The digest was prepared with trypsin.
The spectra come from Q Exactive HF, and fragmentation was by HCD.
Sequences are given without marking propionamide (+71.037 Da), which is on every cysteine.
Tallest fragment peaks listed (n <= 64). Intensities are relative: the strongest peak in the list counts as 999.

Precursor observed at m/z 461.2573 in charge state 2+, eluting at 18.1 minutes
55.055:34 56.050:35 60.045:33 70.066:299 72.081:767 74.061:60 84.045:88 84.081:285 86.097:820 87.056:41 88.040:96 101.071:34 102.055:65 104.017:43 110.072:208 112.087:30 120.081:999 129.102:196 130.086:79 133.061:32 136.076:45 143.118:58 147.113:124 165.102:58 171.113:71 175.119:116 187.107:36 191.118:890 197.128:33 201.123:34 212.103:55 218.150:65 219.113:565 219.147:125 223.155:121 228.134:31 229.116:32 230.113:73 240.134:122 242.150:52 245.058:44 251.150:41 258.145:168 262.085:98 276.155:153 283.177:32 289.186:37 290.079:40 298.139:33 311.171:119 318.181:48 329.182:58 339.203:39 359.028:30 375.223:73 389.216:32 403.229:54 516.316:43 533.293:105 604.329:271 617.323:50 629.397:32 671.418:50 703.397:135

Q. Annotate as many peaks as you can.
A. 147.113 [y1 +K]; 276.155 [y2 +E]; 375.223 [y3 +V]; 533.293 [y5 +AS]; 604.329 [y6 +A]; 703.397 [y7 +V]; 219.113 [b2 +AF]; 318.181 [b3 +V]; 389.216 [b4 +A]; 129.102 [y1-H2O]; 130.086 [y1-NH3]; 258.145 [y2-H2O]; 191.118 [a2]; 143.118 [int(VA-CO)]; 171.113 [int(VA)]; 187.107 [int(SV)]; 201.123 [int(VE-CO)]; 212.103 [int(AAS-H2O)]; 229.116 [int(VE)]; 230.113 [int(AAS)]; 242.150 [int(VAA)]; 329.182 [int(VAAS)]; 60.045 [imm. S]; 72.081 [imm. V]; 84.045 [imm. E-H2O]; 84.081 [imm. K-NH3]; 102.055 [imm. E]; 120.081 [imm. F]

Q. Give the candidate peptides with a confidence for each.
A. AFVAASVEK 0.99

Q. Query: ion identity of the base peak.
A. m/z 120.081 is due to imm. F, that is, the immonium ion of phenylalanine.

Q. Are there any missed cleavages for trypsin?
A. There are none.

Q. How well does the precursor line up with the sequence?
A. theoretical_mz=461.2556; error=+3.6 ppm.